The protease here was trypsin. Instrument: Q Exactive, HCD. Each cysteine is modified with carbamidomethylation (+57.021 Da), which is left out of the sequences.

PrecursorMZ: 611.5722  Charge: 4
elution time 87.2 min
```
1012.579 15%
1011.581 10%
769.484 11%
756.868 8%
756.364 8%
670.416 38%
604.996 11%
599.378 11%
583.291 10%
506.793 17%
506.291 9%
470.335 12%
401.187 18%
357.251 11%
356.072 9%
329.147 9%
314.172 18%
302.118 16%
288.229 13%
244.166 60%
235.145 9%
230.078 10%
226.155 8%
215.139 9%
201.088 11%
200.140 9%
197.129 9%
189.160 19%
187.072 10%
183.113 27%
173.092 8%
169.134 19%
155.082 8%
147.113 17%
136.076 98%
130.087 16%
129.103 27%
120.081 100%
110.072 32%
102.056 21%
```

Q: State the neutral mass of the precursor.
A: 2442.260 Da [(m/z − 1.00728) × 4].

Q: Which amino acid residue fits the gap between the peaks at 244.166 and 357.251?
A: Observed difference: 113.085. Matching residue: leucine or isoleucine (L/I). Residue mass: 113.084.

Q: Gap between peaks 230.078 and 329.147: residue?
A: The gap amounts to 99.069; the matching residue is valine (V) at residue mass 99.068.

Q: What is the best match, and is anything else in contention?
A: {"NDVAHK[+114.0429]QLSAFGEYVAEILPK": "99%"}

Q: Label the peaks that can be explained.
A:
m/z 102.06: Imm-E
m/z 110.07: Imm-H
m/z 120.08: Imm-F
m/z 129.10: y1-H2O
m/z 130.09: y1-NH3
m/z 136.08: Imm-Y
m/z 147.11: y1
m/z 173.09: int. AE-CO
m/z 187.07: int. GE
m/z 201.09: int. AE
m/z 226.16: y2-H2O
m/z 230.08: b2
m/z 244.17: y2
m/z 314.17: int. AEI
m/z 329.15: b3
m/z 357.25: y3
m/z 470.34: y4
m/z 599.38: y5
m/z 670.42: y6
m/z 756.36: b13++
m/z 756.87: b13++ isotope
m/z 769.48: y7

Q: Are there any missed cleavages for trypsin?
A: Zero.

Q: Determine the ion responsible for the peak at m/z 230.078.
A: m/z 230.078 is b2: the first 2 residues (ND), charge 1+.

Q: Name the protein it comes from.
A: NADH dehydrogenase [ubiquinone] iron-sulfur protein 3, mitochondrial (NDUFS3, O75489), residues 51 to 71.

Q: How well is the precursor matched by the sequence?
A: That is an error of +2.2 ppm, since the calculated m/z is 611.5709.